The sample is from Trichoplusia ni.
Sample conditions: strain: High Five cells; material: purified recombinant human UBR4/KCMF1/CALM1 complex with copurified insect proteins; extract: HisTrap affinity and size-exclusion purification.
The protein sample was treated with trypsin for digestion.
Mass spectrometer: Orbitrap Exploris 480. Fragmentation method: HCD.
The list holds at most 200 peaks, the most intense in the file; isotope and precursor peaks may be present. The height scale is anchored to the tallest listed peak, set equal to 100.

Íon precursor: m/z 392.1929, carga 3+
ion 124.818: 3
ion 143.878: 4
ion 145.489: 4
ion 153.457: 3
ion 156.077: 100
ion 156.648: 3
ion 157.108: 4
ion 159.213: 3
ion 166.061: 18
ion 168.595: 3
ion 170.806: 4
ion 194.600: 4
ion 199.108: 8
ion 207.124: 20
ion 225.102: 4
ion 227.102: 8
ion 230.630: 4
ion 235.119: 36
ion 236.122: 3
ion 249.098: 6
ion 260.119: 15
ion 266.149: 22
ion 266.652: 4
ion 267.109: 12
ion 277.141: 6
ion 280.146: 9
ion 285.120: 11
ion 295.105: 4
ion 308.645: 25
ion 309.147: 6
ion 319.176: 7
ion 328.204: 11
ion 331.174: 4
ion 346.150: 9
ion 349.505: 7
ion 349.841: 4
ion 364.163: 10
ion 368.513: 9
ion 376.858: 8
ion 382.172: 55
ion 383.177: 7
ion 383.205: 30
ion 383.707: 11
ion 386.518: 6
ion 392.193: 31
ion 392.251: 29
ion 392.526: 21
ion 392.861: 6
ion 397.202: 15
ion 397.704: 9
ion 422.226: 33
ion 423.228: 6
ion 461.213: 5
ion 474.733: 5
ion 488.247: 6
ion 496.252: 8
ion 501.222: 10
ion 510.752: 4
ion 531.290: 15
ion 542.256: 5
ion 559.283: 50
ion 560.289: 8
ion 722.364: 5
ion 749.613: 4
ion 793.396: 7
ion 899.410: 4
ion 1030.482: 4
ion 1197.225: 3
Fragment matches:
156.077	y1
199.108	int(PE-CO)
207.124	int(HP-CO)
227.102	int(PE)
235.119	int(HP)
236.122	int(HP) M+1
260.119	y4 2+
267.109	y2-H2O
280.146	b5 2+
285.120	y2
308.645	y5 2+
309.147	y5 2+ M+1
349.505	y8 3+
349.841	y8 3+ M+1
364.163	y3-H2O
368.513	y9 3+
382.172	y3
383.177	y3 M+1
386.518	prec-NH3 3+
392.193	prec 3+
392.526	prec 3+ M+1
392.861	prec 3+ M+2
397.202	b7 2+
397.704	b7 2+ M+1
422.226	b4
423.228	b4 M+1
461.213	int(PHPE)
488.247	int(GHRH)
501.222	y4-H2O
531.290	a5
542.256	b5-NH3
559.283	b5
560.289	b5 M+1
793.396	b7
Matches:
#1 AGHRHPHPEH	very high, 99%
Formula: C50H71N21O13
Theoretical neutral mass: 1173.5540 Da
Explained intensity: 70%
Bond coverage: 8 of 9
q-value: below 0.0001
Precursor neutral mass: 1173.557 Da
Residues whose order the peaks leave open: H3-R4